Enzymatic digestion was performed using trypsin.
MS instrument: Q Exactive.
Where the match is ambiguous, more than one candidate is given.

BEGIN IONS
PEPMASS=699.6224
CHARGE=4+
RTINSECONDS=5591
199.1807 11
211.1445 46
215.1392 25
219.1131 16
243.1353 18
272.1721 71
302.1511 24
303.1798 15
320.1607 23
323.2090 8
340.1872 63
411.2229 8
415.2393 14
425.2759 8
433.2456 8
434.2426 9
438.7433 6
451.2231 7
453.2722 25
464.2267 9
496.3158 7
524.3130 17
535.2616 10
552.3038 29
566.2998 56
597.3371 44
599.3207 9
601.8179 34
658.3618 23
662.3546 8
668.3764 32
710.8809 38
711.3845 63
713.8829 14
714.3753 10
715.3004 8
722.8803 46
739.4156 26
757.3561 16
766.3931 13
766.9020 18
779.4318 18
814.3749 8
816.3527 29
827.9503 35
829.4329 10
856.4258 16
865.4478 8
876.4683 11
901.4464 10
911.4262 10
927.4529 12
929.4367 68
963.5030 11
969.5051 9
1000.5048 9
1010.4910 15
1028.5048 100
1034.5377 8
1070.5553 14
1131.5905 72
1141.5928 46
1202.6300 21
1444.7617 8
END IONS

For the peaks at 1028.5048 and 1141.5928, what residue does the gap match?
Gap: 113.0880 | Match: leucine or isoleucine (L/I) | Residue mass: 113.0841

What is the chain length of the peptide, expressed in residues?
Peptide length = 26 residues.

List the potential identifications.
  TLGYHDELVLPIEIAPASHAAPVEPR [0.99]

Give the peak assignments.
272.1721 is y2, 597.3371 is y5, 668.3764 is y6, 739.4156 is y7, 876.4683 is y8, 438.7433 is y8^2, 963.5030 is y9, 1034.5377 is y10, 1131.5905 is y11, 566.2998 is y11^2, 1202.6300 is y12, 601.8179 is y12^2, 658.3618 is y13^2, 1444.7617 is y14, 722.8803 is y14^2, 779.4318 is y15^2, 827.9503 is y16^2, 552.3038 is y16^3, 215.1392 is b2, 816.3527 is b7, 929.4367 is b8, 1028.5048 is b9, 1141.5928 is b10, 713.8829 is y14-H2O^2, 714.3753 is y14-NH3^2, 911.4262 is b8-H2O, 1010.4910 is b9-H2O, 901.4464 is a8, 1000.5048 is a9, 211.1445 is internal LP, 243.1353 is internal EL, 340.1872 is internal PIE, 411.2229 is internal EIAP, 453.2722 is internal LPIE, 464.2267 is internal PASHA, 535.2616 is internal PASHAA